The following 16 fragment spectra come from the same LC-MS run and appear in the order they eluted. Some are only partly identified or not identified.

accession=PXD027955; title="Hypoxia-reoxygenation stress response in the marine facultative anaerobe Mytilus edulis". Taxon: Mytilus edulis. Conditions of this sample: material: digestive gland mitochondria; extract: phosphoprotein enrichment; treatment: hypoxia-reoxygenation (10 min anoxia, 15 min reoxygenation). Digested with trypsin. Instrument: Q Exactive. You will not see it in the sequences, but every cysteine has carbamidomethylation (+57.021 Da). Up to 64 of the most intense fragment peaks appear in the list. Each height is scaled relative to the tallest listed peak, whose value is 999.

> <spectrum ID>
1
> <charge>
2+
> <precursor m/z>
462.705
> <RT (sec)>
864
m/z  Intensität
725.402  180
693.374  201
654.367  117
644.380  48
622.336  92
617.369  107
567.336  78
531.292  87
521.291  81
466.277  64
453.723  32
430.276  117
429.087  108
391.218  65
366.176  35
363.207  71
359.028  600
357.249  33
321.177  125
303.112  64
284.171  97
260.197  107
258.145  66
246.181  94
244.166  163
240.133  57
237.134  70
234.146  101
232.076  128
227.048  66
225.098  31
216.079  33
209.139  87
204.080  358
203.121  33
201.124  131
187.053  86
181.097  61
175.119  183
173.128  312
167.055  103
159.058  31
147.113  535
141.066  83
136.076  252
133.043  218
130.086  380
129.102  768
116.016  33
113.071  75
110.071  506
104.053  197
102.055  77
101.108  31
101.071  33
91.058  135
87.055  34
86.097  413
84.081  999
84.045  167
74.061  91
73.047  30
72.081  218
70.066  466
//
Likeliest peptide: none found

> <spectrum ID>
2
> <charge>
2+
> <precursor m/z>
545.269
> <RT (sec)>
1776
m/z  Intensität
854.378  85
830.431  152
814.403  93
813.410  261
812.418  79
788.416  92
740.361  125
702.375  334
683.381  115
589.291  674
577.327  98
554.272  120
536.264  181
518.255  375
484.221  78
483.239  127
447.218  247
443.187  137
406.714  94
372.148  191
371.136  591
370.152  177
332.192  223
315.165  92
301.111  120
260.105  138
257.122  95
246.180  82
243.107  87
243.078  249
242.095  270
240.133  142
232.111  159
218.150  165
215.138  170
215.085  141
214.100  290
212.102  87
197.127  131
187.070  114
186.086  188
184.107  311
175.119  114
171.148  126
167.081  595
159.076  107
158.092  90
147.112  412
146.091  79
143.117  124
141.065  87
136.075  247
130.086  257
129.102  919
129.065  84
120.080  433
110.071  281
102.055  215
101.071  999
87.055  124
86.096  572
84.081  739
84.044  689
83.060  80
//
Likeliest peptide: QMQLAADNAK
Confidence: 99%
What each peak is:
y(1): 147.112
y(2): 218.150
y(3): 332.192
y(4): 447.218
y(5): 518.255
y(6): 589.291
y(7): 702.375
y(8): 830.431
b(2): 260.105
y(1)-H2O: 129.102
y(1)-NH3: 130.086
y(3)-NH3: 315.165
y(8)-H2O: 812.418
y(8)-NH3: 813.410
y(8)-H2O 2+: 406.714
b(2)-H2O: 242.095
b(2)-NH3: 243.078
b(3)-H2O: 370.152
b(3)-NH3: 371.136
b(4)-H2O: 483.239
b(4)-NH3: 484.221
b(5)-H2O: 554.272
b(8)-H2O: 854.378
a(1): 101.071
a(2): 232.111
p-H2O 2+: 536.264
internal NA-CO: 158.092
internal AD-CO: 159.076
internal NA: 186.086
internal AD: 187.070
internal ADN: 301.111
internal AADN: 372.148
Q-NH3 immonium: 84.044
K-NH3 immonium: 84.081
L/I immonium: 86.096
N immonium: 87.055

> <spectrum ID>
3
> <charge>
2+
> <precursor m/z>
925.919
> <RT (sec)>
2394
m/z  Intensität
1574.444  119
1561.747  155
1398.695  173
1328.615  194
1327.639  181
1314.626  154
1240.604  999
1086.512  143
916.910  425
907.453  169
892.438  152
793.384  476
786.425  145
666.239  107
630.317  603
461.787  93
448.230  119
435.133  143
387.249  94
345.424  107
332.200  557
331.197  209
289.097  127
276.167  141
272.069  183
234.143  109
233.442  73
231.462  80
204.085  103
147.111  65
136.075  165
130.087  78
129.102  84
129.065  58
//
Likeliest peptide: not identified
Some peaks fit a peptide that may have been co-isolated: QCYASPGGHVYPQETR, 2+, precursor 925.42. Ions: y(2) 276.167, b(2) 289.097, y(5) 630.317, y(6) 793.384, y(11) 1240.604, y(12) 1327.639, y(14) 1561.747

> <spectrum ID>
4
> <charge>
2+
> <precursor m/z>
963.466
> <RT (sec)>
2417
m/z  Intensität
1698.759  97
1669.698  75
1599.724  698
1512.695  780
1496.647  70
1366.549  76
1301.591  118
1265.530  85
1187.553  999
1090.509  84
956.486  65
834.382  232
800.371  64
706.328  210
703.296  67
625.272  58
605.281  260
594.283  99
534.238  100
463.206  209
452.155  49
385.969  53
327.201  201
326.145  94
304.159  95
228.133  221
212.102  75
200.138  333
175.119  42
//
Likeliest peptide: NLVSPNNPQQQTAACQR
Confidence: 99%
What each peak is:
y(1): 175.119
y(3): 463.206
y(4): 534.238
y(5): 605.281
y(6): 706.328
y(7): 834.382
y(9): 1090.509
y(10): 1187.553
y(10) 2+: 594.283
y(11): 1301.591
y(13): 1512.695
y(14): 1599.724
y(14) 2+: 800.371
b(2): 228.133
b(3): 327.201
a(2): 200.138
internal PN: 212.102
internal PNN: 326.145

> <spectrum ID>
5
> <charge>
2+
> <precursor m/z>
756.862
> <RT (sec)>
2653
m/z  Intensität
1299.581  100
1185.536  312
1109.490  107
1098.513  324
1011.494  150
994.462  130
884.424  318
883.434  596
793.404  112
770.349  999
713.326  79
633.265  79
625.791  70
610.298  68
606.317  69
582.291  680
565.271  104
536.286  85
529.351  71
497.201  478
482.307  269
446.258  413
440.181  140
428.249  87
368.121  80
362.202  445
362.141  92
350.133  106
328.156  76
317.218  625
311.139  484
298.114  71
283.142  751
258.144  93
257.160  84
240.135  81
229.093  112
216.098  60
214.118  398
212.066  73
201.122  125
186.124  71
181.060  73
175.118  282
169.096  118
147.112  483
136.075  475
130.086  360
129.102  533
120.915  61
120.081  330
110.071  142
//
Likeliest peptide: VNNSSQIGMGYSQK
Confidence: 99%
What each peak is:
y(1): 147.112
y(3): 362.202
y(5): 582.291
y(6): 713.326
y(7): 770.349
y(8): 883.434
y(9): 1011.494
y(10): 1098.513
y(11): 1185.536
y(12): 1299.581
b(2): 214.118
b(3): 328.156
y(1)-H2O: 129.102
y(1)-NH3: 130.086
y(2)-H2O: 257.160
y(2)-NH3: 258.144
y(5)-NH3: 565.271
y(9)-NH3: 994.462
b(3)-NH3: 311.139
a(2): 186.124
internal SQ: 216.098
internal NN: 229.093
Y immonium: 136.075

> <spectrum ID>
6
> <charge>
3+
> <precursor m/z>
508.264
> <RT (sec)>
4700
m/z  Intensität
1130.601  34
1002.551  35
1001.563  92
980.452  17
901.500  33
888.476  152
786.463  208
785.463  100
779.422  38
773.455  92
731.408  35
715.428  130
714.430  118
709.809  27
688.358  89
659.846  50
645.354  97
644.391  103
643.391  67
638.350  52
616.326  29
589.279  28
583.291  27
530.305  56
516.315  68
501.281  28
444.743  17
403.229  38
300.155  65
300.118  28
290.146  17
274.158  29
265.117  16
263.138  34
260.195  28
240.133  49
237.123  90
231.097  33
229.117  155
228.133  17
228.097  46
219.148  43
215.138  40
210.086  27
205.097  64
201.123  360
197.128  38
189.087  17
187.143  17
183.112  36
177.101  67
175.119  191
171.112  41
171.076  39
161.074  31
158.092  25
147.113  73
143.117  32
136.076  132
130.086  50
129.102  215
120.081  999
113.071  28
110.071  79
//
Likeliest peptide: FGSTEIDKELIDR
Confidence: 99%
What each peak is:
y(1): 175.119
y(2): 290.146
y(3): 403.229
y(4): 516.315
y(5): 645.354
y(6): 773.455
y(7): 888.476
y(7) 2+: 444.743
y(8): 1001.563
y(8) 2+: 501.281
y(9): 1130.601
y(10) 2+: 616.326
y(11) 2+: 659.846
y(12) 2+: 688.358
b(2): 205.097
y(1)-NH3: 158.092
a(2): 177.101
internal ST-H2O: 171.076
internal ST: 189.087
internal ID-CO: 201.123
internal ID: 229.117
internal TE: 231.097
F immonium: 120.081

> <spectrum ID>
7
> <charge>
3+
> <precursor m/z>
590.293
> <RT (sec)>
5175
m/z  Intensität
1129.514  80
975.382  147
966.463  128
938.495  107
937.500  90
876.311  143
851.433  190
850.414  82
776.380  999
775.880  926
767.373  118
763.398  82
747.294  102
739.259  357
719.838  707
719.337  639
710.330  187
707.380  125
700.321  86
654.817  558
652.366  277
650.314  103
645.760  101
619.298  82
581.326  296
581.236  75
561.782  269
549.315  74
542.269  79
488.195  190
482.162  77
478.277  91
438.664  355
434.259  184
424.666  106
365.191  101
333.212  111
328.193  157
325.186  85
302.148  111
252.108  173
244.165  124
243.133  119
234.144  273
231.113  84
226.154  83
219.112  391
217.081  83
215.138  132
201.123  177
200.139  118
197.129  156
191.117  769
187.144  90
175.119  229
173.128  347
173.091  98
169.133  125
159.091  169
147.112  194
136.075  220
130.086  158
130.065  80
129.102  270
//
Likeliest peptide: AFLEADRDGSGTLNFR
Confidence: 99%
What each peak is:
y(1): 175.119
y(4): 549.315
y(6): 707.380
y(8): 851.433
y(9): 966.463
y(10) 2+: 561.782
y(11) 2+: 619.298
y(12) 2+: 654.817
y(13) 2+: 719.337
y(14) 2+: 775.880
b(2): 219.112
y(13)-H2O 2+: 710.330
y(14)-NH3 2+: 767.373
a(2): 191.117
y(13) 2+ 13C: 719.838
y(14) 2+ 13C: 776.380

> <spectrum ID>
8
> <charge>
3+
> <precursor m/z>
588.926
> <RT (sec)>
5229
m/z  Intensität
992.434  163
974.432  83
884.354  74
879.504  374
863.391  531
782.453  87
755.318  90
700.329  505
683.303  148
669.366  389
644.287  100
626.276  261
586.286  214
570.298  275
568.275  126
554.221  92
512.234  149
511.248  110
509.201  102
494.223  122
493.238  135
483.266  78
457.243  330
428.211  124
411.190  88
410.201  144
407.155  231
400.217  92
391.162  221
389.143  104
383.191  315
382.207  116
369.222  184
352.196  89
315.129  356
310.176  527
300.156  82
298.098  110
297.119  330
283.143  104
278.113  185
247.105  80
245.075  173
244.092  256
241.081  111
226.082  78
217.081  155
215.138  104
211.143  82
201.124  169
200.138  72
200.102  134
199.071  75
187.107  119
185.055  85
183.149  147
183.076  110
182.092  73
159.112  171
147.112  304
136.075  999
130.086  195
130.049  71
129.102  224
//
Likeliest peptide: QADITDEEYNEFYK
Confidence: 99%
What each peak is:
y(1): 147.112
y(2): 310.176
y(3): 457.243
y(4): 586.286
y(5): 700.329
y(6): 863.391
y(7): 992.434
b(2): 200.102
b(3): 315.129
b(4): 428.211
b(6): 644.287
y(1)-H2O: 129.102
y(1)-NH3: 130.086
y(4)-H2O: 568.275
y(5)-NH3: 683.303
y(7)-H2O: 974.432
b(2)-H2O: 182.092
b(2)-NH3: 183.076
b(3)-H2O: 297.119
b(4)-H2O: 410.201
b(4)-NH3: 411.190
b(5)-H2O: 511.248
b(5)-NH3: 512.234
b(6)-H2O: 626.276
b(7)-H2O: 755.318
b(8)-H2O: 884.354
a(4): 400.217
internal TD-H2O: 199.071
internal IT: 215.138
internal TD: 217.081
internal NE-H2O: 226.082
internal NE: 244.092
internal DE: 245.075
internal YN: 278.113
internal ADI: 300.156
internal EYN-H2O: 389.143
internal NEF: 391.162
internal EYN: 407.155
internal YNEF: 554.221
Y immonium: 136.075

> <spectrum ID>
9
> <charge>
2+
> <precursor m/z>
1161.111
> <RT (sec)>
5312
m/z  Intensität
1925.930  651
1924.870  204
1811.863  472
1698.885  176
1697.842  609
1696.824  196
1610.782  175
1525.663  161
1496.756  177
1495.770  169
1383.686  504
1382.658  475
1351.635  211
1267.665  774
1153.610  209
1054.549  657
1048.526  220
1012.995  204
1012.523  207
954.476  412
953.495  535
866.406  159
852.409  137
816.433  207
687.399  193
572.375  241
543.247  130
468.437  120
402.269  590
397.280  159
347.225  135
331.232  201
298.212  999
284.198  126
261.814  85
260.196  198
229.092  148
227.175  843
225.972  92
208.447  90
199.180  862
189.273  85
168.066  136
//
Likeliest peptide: LIAVNNSNLDNVTHEDAVAALK
Confidence: 99%
What each peak is:
y(2): 260.196
y(3): 331.232
y(4): 402.269
y(6): 572.375
y(7): 687.399
y(8): 816.433
y(9): 953.495
y(11): 1153.610
y(14): 1495.770
y(16): 1696.824
b(2): 227.175
b(3): 298.212
b(4): 397.280
b(10): 1054.549
b(12): 1267.665
b(16)-H2O 2+: 866.406
a(2): 199.180
internal NN: 229.092
internal IAV: 284.198

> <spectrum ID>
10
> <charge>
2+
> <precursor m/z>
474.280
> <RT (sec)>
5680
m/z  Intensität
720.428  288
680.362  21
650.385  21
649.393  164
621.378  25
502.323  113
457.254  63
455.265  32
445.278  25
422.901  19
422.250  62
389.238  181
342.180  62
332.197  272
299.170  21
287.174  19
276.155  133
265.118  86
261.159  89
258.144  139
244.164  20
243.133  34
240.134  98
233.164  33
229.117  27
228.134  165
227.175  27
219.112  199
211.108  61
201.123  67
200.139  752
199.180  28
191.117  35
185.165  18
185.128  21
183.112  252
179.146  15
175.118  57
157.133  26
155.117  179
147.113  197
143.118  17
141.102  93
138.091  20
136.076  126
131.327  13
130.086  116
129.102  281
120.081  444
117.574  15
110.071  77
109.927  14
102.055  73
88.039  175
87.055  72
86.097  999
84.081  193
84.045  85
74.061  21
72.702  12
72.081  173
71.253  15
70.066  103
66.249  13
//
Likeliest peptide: NLAFLLEK
Confidence: 99%
What each peak is:
y(1): 147.113
y(2): 276.155
y(3): 389.238
y(4): 502.323
y(5): 649.393
y(6): 720.428
b(2): 228.134
b(3): 299.170
y(1)-H2O: 129.102
y(1)-NH3: 130.086
y(2)-H2O: 258.144
b(2)-NH3: 211.108
a(1): 87.055
a(2): 200.139
internal LA-CO: 157.133
internal LA: 185.128
internal AF-CO: 191.117
internal LL-CO: 199.180
internal AF: 219.112
internal LL: 227.175
internal FL-CO: 233.164
internal LE: 243.133
internal FL: 261.159
internal LAF: 332.197
internal LAFL: 445.278
E-H2O immonium: 84.045
K-NH3 immonium: 84.081
L/I immonium: 86.097
E immonium: 102.055
F immonium: 120.081

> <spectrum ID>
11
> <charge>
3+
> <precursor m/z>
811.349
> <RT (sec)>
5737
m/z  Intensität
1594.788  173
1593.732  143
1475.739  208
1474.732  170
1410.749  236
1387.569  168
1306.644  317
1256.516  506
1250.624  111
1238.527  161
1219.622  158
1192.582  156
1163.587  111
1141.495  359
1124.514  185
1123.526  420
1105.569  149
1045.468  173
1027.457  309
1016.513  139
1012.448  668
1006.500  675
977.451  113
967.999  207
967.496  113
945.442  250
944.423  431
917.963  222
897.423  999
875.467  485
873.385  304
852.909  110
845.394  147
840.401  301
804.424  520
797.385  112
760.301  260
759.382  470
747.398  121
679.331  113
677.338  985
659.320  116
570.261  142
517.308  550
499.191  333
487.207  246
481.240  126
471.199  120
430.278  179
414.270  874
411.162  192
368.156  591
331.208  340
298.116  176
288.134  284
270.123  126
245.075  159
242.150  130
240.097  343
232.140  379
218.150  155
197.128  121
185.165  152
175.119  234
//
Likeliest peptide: WYHTGDIATMDEDGYCSVVGR
Confidence: 99%
What each peak is:
y(1): 175.119
y(2): 232.140
y(3): 331.208
y(4): 430.278
y(5): 517.308
y(6): 677.338
y(7): 840.401
y(8): 897.423
y(9): 1012.448
y(10): 1141.495
y(11): 1256.516
y(12): 1387.569
b(3): 487.207
b(6): 760.301
b(7): 873.385
b(8): 944.423
b(9): 1045.468
b(9)-H2O: 1027.457
a(7): 845.394
internal DE: 245.075
internal HTGD: 411.162

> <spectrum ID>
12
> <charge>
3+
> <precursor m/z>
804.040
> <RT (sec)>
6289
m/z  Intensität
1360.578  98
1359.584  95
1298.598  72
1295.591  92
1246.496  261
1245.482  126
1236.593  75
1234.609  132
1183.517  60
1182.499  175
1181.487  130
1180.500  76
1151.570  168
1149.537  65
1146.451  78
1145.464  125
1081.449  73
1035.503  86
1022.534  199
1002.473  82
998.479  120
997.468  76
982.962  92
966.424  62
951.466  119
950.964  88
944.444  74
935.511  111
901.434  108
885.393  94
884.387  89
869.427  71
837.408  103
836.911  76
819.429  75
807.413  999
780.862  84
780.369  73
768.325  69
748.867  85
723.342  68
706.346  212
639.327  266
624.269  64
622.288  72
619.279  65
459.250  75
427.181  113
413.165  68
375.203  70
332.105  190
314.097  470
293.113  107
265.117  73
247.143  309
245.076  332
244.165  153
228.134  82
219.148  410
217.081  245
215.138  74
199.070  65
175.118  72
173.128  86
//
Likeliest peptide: unknown

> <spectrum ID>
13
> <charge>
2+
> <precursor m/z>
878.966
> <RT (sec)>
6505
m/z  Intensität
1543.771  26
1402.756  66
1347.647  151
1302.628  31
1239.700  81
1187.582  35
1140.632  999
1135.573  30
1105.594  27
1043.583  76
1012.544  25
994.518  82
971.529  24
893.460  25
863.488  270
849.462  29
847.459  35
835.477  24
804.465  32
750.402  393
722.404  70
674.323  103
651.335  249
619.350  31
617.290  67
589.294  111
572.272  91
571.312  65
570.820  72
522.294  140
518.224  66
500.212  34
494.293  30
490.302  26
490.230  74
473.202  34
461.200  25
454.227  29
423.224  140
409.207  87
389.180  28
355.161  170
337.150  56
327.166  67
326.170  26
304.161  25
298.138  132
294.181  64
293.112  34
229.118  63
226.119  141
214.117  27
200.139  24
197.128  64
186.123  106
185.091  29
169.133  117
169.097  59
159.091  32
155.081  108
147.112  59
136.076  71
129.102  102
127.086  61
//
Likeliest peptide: GPAEYVPPVEVEVIMK
Confidence: 99%
What each peak is:
y(1): 147.112
y(4): 490.302
y(5): 619.350
y(7): 847.459
y(9): 1043.583
y(9) 2+: 522.294
y(10): 1140.632
y(10) 2+: 570.820
y(11): 1239.700
y(12): 1402.756
b(2): 155.081
b(3): 226.119
b(4): 355.161
b(5): 518.224
b(6): 617.290
y(1)-H2O: 129.102
b(4)-H2O: 337.150
b(5)-H2O: 500.212
a(2): 127.086
a(4): 327.166
a(5): 490.230
a(6): 589.294
internal PA: 169.097
internal VP-CO: 169.133
internal VP: 197.128
internal VE: 229.118
internal EY: 293.112
internal VPP: 294.181
internal PAE: 298.138
internal PVE: 326.170
internal PPVE: 423.224
internal PAEY: 461.200
internal PPVEVE: 651.335
Y immonium: 136.076

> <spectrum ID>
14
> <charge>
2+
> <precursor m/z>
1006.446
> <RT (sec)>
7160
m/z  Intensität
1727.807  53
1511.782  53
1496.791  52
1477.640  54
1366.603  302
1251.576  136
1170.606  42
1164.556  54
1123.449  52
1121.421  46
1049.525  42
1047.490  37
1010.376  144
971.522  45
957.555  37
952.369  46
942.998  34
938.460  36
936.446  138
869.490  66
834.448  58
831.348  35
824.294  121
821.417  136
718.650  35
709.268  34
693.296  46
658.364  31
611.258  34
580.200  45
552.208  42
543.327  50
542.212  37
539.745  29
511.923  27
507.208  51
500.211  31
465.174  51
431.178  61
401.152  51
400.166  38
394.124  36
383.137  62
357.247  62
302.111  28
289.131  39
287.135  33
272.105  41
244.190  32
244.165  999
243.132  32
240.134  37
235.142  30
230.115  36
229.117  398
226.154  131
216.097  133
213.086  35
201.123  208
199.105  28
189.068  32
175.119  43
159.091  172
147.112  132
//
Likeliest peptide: unknown

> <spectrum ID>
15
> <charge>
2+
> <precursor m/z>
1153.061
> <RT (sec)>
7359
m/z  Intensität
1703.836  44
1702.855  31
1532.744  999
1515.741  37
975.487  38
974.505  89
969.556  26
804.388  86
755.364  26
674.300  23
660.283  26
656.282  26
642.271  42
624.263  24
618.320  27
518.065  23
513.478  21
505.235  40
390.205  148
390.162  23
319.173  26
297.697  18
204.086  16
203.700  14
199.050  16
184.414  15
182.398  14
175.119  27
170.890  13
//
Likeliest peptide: VATEDSGIPTCTVGLWIDAGSR
Confidence: 90%
What each peak is:
y(1): 175.119
y(3): 319.173
y(4): 390.205
y(5): 505.235
y(6): 618.320
y(9): 974.505
y(14): 1532.744
y(16): 1702.855
b(7): 660.283
b(7)-H2O: 642.271
b(8)-H2O: 755.364

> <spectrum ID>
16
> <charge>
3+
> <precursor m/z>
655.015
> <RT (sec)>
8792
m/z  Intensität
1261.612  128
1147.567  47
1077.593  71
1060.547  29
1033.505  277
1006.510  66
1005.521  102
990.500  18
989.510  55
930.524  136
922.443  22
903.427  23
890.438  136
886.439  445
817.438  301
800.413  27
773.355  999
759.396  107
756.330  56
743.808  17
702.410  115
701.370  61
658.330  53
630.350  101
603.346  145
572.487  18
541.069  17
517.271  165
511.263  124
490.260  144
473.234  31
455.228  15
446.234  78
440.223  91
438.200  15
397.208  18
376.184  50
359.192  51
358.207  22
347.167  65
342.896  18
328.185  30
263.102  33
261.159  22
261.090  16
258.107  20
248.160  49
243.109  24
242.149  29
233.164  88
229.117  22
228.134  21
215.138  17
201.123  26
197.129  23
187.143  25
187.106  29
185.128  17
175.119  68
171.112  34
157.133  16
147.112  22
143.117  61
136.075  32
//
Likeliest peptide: RGPEAFDIFLDVLNQTK
Confidence: 99%
What each peak is:
y(1): 147.112
y(2): 248.160
y(4): 490.260
y(5): 603.346
y(6): 702.410
y(7): 817.438
y(8): 930.524
y(9): 1077.593
b(4): 440.223
b(5): 511.263
b(6): 658.330
b(7): 773.355
b(8): 886.439
b(9): 1033.505
b(11): 1261.612
y(3)-H2O: 358.207
y(3)-NH3: 359.192
y(4)-NH3: 473.234
y(7)-NH3: 800.413
b(7)-NH3: 756.330
internal DI-CO: 201.123
internal LN: 228.134
internal DI: 229.117
internal IF-CO: 233.164
internal NQ: 243.109
internal IF: 261.159
internal FD: 263.102
internal LDV: 328.185
internal FDI: 376.184